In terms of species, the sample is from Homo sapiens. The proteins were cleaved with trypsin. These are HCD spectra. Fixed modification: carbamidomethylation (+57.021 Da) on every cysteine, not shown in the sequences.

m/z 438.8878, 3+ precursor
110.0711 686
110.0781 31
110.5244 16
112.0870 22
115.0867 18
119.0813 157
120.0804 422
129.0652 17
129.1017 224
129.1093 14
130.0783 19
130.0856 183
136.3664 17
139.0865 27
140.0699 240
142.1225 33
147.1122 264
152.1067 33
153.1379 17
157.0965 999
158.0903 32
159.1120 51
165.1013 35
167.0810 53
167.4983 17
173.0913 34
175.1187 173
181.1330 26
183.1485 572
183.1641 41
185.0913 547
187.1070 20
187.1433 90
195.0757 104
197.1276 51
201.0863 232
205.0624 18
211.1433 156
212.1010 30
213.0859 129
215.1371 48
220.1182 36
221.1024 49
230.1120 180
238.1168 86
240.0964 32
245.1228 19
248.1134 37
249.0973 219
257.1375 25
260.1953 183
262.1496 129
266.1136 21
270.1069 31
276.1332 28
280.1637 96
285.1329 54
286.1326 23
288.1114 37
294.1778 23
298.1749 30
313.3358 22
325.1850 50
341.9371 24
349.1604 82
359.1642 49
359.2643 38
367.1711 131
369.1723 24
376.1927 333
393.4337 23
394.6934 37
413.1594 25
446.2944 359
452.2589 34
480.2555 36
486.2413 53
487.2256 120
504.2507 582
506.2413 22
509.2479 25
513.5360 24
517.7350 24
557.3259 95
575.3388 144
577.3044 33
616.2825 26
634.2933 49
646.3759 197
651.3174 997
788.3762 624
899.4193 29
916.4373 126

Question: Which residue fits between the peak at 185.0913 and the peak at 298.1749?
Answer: Peak-to-peak difference 113.0836; matches leucine or isoleucine (L/I), residue mass 113.0841.

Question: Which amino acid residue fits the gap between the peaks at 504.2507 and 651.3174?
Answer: Taking the difference yields 147.0667, in agreement with phenylalanine (F), residue mass 147.0684.

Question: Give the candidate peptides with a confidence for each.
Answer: SPLTQHFQNSR
Est. probability: 99%

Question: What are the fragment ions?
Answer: 110.07 = H immonium | 112.09 = R-NH3 immonium | 120.08 = F immonium | 157.10 = a2 | 158.09 = y1-NH3 | 167.08 = b2-H2O | 175.12 = y1 | 183.15 = internal-PL-CO | 185.09 = b2 | 187.14 = internal-LT-CO | 197.13 = internal-LT-H2O | 211.14 = internal-PL | 212.10 = internal-TQ-H2O | 215.14 = internal-LT | 230.11 = internal-TQ | 245.12 = y2-NH3 | 257.14 = internal-HF-CO | 262.15 = y2 | 276.13 = internal-FQ | 280.16 = b3-H2O | 285.13 = internal-HF | 298.17 = b3 | 349.16 = internal-TQH-H2O | 359.16 = y3-NH3 | 367.17 = internal-TQH | 376.19 = y3 | 394.69 = y6^2 | 480.26 = internal-LTQH | 486.24 = y4-H2O | 487.23 = y4-NH3 | 504.25 = y4 | 509.25 = y8^2 | 577.30 = internal-PLTQH | 634.29 = y5-NH3 | 651.32 = y5 | 788.38 = y6 | 899.42 = y7-NH3 | 916.44 = y7

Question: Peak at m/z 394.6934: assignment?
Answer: At m/z 394.6934: y6^2, corresponding to the last 6 residues (HFQNSR), charge 2+.

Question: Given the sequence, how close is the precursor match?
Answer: -4.6 ppm, based on a calculated m/z of 438.8898.

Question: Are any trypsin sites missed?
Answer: Missed sites: 0.

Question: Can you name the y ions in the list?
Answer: y1, y2, y3, y4, y5, y6, y7 and y8.